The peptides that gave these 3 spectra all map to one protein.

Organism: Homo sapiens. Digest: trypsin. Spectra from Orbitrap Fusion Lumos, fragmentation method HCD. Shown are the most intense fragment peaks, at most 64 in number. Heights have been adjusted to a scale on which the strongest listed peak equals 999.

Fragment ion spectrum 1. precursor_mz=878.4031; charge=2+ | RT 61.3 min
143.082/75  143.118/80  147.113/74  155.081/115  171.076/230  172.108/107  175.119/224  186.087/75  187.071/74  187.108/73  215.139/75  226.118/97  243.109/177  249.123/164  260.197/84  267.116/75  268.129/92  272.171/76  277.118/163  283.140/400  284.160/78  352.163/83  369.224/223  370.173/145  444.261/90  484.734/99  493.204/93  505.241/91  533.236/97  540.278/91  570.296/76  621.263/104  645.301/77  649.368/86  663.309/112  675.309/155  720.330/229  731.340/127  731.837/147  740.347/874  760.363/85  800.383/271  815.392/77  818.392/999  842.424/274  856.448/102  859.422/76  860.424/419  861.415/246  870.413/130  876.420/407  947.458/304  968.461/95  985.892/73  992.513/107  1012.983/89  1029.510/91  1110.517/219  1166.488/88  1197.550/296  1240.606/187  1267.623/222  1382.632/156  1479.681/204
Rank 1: FEPGQSYAGVVQYSHS
Confidence: near certain, 99%
Assignments:
y2 243.109
a2 249.123
b2 277.118
internal-PGQ 283.140
internal-PGQS 370.173
y4 493.204
internal-PGQSY 533.236
y5 621.263
y12(2+) 663.309
y6 720.330
y14-H2O(2+) 731.340
y14-NH3(2+) 731.837
y14(2+) 740.347
y8 876.420
y9 947.458
y10 1110.517
y11 1197.550
y13 1382.632
y14 1479.681

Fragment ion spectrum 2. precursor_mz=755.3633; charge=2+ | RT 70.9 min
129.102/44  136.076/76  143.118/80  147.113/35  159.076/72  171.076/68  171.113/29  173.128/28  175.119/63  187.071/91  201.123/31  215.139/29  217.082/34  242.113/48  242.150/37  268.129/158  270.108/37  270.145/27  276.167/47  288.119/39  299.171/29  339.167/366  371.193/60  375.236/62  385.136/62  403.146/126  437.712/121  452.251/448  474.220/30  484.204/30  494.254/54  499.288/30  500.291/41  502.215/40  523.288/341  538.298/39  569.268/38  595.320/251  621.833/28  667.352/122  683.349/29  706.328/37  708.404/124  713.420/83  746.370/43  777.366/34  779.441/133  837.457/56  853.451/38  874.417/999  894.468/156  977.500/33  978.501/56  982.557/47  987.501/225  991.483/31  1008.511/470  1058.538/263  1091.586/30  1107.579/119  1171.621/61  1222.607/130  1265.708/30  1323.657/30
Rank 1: DATDVNDALGYVTR
Confidence: near certain, 99%
Assignments:
Y immonium 136.076
a2 159.076
y1 175.119
b2 187.071
internal-ALG 242.150
b3-H2O 270.108
y2 276.167
b3 288.119
y3 375.236
b4-H2O 385.136
b4 403.146
a5 474.220
b5-H2O 484.204
b5 502.215
y4 538.298
y5 595.320
y6 708.404
y7 779.441
y8 894.468
y9-NH3 991.483
y9 1008.511
y10 1107.579
y11 1222.607
y12 1323.657

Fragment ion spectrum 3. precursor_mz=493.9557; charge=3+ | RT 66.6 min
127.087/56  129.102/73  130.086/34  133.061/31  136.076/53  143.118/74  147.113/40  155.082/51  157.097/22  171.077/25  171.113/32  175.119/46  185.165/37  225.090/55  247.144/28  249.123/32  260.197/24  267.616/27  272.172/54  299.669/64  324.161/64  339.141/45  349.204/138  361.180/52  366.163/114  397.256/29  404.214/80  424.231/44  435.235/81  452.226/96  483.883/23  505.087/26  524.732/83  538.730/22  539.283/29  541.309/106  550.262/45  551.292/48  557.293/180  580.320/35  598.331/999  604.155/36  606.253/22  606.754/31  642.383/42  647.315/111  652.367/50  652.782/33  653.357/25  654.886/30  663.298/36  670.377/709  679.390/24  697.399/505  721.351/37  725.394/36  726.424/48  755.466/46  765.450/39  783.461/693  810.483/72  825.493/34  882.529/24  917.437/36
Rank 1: KGLEQ[Deamidated]LLVGGSHLK
Confidence: very likely, 95%
Assignments:
y1-H2O 129.102
y1-NH3 130.086
internal-GL-CO 143.118
y1 147.113
internal-VG 157.097
internal-GL 171.113
y2 260.197
y6(2+) 299.669
internal-GGSH 339.141
y7(2+) 349.204
y3 397.256
b5-H2O 539.283
y5 541.309
b5 557.293
y6-H2O 580.320
y6 598.331
a6 642.383
b6-H2O 652.367
b6-NH3 653.357
b6 670.377
y7-H2O 679.390
y7 697.399
a7 755.466
b7-H2O 765.450
b7 783.461
y8 810.483
b8 882.529

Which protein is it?
Collagen alpha-1(VI) chain (COL6A1, P12109).

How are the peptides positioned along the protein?
KGLEQLLVGGSHLK (135-148), FEPGQSYAGVVQYSHS (653-668), DATDVNDALGYVTR (912-925).

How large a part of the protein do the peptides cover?
In residues: 44 of 1028, or 4%.